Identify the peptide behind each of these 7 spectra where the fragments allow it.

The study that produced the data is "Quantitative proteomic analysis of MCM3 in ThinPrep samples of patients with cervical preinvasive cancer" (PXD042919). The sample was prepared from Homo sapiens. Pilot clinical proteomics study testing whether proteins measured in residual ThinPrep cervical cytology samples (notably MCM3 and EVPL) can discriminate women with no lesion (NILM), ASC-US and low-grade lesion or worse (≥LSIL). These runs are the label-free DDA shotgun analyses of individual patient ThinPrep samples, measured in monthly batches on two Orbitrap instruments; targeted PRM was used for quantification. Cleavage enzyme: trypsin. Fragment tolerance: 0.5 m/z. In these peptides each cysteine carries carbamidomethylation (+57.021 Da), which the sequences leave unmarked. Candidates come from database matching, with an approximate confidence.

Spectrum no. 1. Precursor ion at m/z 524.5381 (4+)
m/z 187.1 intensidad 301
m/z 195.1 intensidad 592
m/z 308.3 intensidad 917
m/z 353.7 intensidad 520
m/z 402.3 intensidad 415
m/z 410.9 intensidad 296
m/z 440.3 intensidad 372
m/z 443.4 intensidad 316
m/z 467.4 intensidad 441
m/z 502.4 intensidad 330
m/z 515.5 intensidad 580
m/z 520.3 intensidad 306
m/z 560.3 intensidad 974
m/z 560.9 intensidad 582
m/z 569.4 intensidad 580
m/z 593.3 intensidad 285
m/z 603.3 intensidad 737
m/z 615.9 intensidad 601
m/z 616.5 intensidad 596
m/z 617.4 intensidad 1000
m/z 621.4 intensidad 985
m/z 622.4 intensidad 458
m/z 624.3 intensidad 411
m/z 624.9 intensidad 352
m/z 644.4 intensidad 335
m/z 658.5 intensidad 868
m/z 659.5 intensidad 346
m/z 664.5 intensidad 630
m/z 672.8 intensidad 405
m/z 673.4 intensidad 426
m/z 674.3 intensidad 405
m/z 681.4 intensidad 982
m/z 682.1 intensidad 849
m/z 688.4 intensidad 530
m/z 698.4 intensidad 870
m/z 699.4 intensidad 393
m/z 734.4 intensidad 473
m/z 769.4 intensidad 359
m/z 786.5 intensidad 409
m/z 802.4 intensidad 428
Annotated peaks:
- 402.3: y3 +VRK
- 515.5: y4 +L
- 658.5: y5 +E[+14.0157]
- 786.5: y6 +K
- 560.3: y9++ +GEF
- 624.3: y10++ +Q
- 681.4: y11++ +N
- 308.3: b3 +LGH
- 621.4: b6 +PDT
- 734.4: b7 +L
- 410.9: y10-H2O+++
- 593.3: a6
- 622.4: b6 isotope
- 659.5: y5 isotope
Assignment: LGHPDTLNQGEFKE[+14.0157]LVRK
Reliability: 55%
Next best: LGHPDTLNQGEFKELVR[+14.0157]K 15%; LGHPDTLNQGEFK[+14.0157]ELVRK 10%; another sequence or form 20%
These differ only in where the modification sits.

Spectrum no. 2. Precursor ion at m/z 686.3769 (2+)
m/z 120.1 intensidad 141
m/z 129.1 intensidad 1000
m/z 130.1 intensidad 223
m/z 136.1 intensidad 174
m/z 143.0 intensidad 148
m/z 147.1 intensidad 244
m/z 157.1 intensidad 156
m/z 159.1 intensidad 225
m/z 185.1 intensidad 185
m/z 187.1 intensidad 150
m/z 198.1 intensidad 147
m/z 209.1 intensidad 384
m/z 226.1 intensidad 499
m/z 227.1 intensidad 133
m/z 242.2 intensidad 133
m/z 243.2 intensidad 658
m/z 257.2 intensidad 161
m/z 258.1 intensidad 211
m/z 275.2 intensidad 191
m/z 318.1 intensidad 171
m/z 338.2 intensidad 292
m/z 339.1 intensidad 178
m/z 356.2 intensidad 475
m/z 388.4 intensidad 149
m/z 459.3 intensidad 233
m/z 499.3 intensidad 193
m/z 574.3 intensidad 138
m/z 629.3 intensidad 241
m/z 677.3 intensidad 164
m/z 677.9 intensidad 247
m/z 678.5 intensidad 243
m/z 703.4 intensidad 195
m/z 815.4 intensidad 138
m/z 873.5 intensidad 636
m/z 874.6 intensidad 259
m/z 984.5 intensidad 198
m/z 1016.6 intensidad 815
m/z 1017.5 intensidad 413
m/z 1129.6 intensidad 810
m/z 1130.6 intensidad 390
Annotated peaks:
- 147.1: y1 +K
- 275.2: y2 +Q
- 388.4: y3 +L
- 459.3: y4 +A
- 574.3: y5 +D
- 703.4: y6 +E
- 873.5: y8 +GL
- 1016.6: y9 +E[+14.0157]
- 1129.6: y10 +L
- 629.3: y11++ +K
- 243.2: b2 +NK
- 356.2: b3 +L
- 499.3: b4 +E[+14.0157]
- 984.5: b9
- 129.1: y1-H2O
- 257.2: y2-H2O
- 258.1: y2-NH3
- 226.1: b2-NH3
- 338.2: b3-H2O
- 677.3: prec-H2O++
- 874.6: y8 isotope
- 1017.5: y9 isotope
- 1130.6: y10 isotope
Assignment: NKLE[+14.0157]GLEDALQK
Reliability: 90%
Next best: n/a
Mods: methylation on E4 | Formula: C59H102N16O21 | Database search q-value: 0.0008 | Residues whose order the peaks leave open: G5-L6

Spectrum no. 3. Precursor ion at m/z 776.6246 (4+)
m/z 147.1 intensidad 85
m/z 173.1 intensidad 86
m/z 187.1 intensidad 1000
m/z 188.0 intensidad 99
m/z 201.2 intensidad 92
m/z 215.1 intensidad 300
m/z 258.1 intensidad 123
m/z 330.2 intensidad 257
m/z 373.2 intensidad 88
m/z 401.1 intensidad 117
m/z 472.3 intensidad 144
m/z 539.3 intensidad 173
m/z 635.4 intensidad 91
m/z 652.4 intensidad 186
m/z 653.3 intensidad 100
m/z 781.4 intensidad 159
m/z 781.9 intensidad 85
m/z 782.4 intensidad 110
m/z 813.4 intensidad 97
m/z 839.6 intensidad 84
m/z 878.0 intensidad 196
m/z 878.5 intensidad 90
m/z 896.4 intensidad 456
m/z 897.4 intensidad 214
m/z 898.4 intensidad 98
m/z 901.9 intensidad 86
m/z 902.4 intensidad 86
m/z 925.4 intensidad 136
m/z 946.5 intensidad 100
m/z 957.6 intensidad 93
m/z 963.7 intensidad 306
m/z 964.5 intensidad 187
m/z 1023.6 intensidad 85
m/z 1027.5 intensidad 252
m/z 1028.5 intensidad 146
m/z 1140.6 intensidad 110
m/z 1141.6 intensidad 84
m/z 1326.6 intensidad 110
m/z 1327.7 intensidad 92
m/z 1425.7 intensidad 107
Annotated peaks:
- 147.1: y1 +K
- 539.3: y4 +NFM
- 652.4: y5 +I
- 781.4: y6 +E
- 896.4: y7 +D
- 1027.5: y8 +M
- 1140.6: y9 +L
- 1326.6: y11 +DA
- 1425.7: y12 +V
- 901.9: y23+++
- 963.7: y25+++ +DA
- 215.1: b2 +DV
- 330.2: b3 +D
- 401.1: b4 +A
- 201.2: b4++
- 472.3: b5 +A
- 839.6: b15++
- 946.5: b17++ +VD
- 187.1: a2
- 373.2: a4
- 635.4: b6 or y5-NH3
- 653.3: y5 isotope
- 897.4: y7 isotope
- 1028.5: y8 isotope
- 1141.6: y9 isotope
- 1327.7: y11 isotope
Assignment: DVDAAYMNKVELEAKVDALMDEINFMK as its M+1 isotope
Reliability: 80%
Next best: another sequence or form 20%

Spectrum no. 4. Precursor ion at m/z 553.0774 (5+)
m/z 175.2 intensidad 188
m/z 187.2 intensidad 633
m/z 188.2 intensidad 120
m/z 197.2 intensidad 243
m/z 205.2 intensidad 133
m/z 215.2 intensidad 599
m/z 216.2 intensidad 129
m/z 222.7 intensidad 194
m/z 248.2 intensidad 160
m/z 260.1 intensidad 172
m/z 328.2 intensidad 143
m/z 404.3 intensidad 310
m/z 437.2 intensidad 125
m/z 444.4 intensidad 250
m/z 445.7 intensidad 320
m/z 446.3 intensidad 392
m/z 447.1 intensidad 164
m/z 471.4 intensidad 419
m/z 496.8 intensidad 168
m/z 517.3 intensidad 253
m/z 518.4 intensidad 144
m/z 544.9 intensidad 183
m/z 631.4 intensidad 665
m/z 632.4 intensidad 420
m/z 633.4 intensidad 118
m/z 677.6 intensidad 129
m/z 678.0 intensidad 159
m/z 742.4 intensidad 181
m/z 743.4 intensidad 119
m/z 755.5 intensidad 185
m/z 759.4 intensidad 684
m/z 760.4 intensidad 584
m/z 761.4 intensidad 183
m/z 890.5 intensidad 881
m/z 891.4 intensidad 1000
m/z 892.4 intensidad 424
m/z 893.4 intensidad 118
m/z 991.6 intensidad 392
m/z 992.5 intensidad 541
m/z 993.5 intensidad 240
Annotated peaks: none made
Assignment: unknown

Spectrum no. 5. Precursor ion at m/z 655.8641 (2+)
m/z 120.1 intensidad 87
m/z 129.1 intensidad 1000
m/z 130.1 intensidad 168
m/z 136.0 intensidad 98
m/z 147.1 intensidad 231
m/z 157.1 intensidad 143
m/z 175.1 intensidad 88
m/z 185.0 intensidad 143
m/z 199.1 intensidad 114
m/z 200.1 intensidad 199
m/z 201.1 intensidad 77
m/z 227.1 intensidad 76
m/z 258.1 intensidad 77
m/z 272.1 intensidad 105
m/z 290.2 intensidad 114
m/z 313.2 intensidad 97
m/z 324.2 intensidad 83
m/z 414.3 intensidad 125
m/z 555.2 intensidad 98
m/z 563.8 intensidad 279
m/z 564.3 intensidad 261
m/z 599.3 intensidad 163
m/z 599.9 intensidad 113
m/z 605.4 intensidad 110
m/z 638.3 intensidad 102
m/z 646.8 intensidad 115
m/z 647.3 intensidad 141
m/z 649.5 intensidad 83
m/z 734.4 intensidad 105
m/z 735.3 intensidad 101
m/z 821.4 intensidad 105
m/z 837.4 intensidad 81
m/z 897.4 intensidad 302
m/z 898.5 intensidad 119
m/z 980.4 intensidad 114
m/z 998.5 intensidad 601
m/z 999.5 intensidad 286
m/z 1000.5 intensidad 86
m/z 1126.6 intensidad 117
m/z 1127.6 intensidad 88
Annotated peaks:
- 147.1: y1 +K
- 290.2: y2 +E[+14.0157]
- 605.4: y5 +TTL
- 734.4: y6 +E
- 897.4: y7 +Y
- 998.5: y8 +T
- 1126.6: y9 +K
- 563.8: y9++
- 599.3: y10++ +A
- 185.0: b2 +LA
- 313.2: b3 +K
- 414.3: b4 +T
- 129.1: y1-H2O
- 272.1: y2-H2O
- 157.1: a2
- 646.8: prec-H2O++
- 136.0: imm(Y)
- 898.5: y7 isotope
- 999.5: y8 isotope
- 1127.6: y9 isotope
Assignment: LAKTYETTLE[+14.0157]K
Reliability: 85%
Next best: another sequence or form 15%
Mods: methylation on E10 | Formula: C59H99N13O20 | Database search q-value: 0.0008 | Residues whose order the peaks leave open: T7-L9

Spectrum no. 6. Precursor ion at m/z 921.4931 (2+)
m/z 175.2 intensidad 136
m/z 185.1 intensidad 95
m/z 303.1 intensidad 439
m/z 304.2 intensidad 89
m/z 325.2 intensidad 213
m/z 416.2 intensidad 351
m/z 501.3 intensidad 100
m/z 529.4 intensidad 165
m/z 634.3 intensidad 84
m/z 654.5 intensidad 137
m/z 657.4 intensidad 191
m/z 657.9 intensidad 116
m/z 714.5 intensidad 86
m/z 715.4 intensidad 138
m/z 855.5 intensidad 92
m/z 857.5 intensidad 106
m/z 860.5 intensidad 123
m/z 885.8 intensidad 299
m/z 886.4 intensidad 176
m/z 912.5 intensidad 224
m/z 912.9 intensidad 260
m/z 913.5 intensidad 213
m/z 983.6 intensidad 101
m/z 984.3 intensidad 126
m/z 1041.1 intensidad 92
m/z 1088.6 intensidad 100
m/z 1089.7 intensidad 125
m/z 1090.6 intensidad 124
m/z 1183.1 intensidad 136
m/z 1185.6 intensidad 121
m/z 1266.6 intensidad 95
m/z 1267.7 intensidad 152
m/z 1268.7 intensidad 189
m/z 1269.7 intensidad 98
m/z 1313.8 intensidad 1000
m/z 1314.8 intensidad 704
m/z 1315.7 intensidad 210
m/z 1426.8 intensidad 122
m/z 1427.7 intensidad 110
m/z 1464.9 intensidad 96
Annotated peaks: none made
Assignment: no confident match

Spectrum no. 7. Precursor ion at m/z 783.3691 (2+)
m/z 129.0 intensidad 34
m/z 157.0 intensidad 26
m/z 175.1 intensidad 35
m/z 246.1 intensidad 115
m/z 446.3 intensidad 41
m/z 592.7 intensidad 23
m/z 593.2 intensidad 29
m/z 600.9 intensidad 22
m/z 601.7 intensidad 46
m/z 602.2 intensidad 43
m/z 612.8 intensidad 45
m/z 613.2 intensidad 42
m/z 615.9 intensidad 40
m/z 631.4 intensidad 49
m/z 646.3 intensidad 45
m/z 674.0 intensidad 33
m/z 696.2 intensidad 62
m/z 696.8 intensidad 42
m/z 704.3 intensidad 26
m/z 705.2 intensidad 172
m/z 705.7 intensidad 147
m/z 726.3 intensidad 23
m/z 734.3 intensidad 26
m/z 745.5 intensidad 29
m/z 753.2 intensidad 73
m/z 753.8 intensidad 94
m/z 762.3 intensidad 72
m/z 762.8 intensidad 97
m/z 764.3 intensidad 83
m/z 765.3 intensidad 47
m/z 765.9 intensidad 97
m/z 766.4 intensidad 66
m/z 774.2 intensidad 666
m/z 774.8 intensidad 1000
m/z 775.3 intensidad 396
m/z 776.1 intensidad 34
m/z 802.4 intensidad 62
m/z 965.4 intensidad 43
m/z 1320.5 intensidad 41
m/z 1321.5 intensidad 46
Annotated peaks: none made
Assignment: none found